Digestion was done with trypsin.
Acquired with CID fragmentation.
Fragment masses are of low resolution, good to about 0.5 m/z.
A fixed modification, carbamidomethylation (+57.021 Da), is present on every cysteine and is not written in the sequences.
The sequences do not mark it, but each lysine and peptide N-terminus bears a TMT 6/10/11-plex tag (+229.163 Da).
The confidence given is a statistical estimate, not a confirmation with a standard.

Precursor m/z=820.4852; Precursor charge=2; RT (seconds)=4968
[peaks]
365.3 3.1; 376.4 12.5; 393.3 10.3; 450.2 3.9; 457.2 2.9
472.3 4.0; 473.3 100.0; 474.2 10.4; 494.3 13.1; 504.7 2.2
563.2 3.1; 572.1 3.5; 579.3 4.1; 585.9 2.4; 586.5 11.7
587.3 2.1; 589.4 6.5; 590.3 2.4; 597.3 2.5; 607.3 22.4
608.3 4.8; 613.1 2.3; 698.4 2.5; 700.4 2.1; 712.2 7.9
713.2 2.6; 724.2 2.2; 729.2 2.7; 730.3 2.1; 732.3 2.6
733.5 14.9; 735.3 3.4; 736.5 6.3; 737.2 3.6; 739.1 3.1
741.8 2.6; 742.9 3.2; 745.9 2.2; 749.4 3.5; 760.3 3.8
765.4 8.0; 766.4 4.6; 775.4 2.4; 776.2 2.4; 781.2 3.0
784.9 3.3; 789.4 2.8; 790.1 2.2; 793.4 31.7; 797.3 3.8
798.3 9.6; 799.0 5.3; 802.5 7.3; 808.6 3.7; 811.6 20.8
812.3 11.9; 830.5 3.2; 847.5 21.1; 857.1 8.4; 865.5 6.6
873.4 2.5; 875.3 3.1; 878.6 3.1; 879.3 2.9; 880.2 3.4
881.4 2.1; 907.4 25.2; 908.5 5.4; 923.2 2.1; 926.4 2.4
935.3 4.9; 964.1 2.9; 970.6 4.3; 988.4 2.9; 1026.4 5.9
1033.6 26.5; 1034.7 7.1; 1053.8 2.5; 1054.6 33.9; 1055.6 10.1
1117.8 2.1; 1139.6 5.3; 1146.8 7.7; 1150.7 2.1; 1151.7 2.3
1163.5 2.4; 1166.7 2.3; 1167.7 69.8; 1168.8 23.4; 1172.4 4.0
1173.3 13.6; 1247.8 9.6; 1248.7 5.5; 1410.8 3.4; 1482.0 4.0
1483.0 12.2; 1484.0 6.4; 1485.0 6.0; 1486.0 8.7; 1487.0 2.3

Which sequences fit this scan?
YTLWNFLPK [confident, 99%]

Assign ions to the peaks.
365.3 a1; 376.4 y1; 393.3 b1; 473.3 y2; 474.2 y2 iso1; 494.3 b2; 579.3 a3; 586.5 y3; 587.3 y3 iso1; 589.4 b3-18; 590.3 b3-18 iso1; 607.3 b3; 608.3 b3 iso1; 733.5 y4; 765.4 a4; 775.4 b4-18; 793.4 b4; 811.6 precursor-18^2; 830.5 y5-17; 847.5 y5; 907.4 b5; 908.5 b5 iso1; 1033.6 y6; 1034.7 y6 iso1; 1054.6 b6; 1055.6 b6 iso1; 1139.6 a7; 1167.7 b7; 1168.8 b7 iso1; 1247.8 y8; 1248.7 y8 iso1

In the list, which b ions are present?
b1, b2, b3, b4, b5, b6 and b7.

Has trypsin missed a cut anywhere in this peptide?
None present.

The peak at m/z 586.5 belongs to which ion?
m/z 586.5, ion y3, the last 3 residues (LPK), charge 1+.

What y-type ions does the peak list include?
y1, y2, y3, y4, y5, y6 and y8.